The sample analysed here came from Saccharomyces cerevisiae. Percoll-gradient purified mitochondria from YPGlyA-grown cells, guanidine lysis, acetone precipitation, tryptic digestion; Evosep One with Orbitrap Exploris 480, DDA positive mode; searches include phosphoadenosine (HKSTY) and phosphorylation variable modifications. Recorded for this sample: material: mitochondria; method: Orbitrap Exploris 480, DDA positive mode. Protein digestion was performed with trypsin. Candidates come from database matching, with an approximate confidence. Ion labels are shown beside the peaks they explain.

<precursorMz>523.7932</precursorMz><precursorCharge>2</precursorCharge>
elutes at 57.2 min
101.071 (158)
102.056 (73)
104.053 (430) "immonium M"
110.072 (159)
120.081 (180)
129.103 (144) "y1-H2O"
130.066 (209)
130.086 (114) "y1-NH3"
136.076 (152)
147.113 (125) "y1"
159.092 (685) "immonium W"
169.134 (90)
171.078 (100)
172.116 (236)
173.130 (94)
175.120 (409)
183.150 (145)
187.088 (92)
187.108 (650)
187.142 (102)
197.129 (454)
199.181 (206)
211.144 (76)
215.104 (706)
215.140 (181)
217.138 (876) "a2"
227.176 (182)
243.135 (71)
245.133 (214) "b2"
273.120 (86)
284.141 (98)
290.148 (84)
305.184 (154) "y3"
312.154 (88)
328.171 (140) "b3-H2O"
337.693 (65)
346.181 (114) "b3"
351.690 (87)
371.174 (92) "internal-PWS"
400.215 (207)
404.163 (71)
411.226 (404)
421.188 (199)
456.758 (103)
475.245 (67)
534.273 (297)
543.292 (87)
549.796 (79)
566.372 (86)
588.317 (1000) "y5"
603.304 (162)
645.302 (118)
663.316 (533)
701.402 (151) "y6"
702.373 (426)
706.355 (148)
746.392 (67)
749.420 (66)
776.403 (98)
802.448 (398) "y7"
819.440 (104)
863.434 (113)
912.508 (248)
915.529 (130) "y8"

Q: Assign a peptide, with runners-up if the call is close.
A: MLTIPWSAK
ID confidence: 90%

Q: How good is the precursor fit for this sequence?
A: Theory gives m/z 523.7888; the error is then +8.4 ppm.

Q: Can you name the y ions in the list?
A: y1, y3, y5, y6, y7 and y8.